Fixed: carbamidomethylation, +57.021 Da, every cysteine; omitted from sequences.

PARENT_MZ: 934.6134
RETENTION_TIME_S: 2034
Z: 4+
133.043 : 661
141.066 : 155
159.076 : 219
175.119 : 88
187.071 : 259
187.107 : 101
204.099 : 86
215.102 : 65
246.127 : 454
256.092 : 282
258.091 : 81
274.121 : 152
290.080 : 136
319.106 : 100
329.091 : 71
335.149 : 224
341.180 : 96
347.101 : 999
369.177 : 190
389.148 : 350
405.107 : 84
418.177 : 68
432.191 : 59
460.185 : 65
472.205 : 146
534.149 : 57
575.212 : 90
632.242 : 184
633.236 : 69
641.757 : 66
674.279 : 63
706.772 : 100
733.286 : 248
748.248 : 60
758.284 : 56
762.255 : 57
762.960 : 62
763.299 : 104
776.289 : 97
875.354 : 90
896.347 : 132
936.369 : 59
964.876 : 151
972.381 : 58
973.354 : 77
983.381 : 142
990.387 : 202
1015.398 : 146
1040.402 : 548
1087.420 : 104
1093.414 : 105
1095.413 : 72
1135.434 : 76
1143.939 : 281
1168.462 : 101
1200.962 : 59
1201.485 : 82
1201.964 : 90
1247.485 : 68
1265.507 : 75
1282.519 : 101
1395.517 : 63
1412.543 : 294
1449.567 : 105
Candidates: unassigned

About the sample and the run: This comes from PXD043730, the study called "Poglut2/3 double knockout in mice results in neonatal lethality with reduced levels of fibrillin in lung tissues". organism=Mus musculus. enzyme=trypsin. The instrument in this experiment was Q Exactive; ions were fragmented by HCD.